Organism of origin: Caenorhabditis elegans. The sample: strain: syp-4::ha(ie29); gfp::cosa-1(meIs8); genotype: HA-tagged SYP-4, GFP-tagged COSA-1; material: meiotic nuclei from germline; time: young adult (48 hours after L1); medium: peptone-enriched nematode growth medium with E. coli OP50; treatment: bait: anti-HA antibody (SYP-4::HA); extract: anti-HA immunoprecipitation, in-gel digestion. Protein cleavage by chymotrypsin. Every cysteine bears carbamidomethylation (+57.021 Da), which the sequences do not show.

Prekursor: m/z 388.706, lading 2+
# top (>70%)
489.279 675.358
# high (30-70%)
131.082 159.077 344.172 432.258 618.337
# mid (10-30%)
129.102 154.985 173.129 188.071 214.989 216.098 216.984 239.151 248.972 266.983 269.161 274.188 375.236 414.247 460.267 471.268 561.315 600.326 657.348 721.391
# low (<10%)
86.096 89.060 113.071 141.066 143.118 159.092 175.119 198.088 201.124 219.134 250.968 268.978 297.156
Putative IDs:
1. TGGTVRW (prob. 99%)
Matched intensity: 53%
Bonds covered: 4 of 6
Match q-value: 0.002
Source protein: U3 small nucleolar RNA-associated protein 13 C-terminal domain-containing protein (CELE_Y53C12B.1, O18215)
Protein's organism: Caenorhabditis elegans
Observed mass: 775.397 Da
Interpreted peaks:
a2	131.082
b2-H2O	141.066
b2	159.077
Imm-W	159.092
int TV-CO	173.129
b3-H2O	198.088
int TV	201.124
b3	216.098
y2-NH3	344.172
int GTVR	414.247
y3	460.267
y4	561.315
y5-H2O	600.326
y5	618.337
y6-H2O	657.348
y6	675.358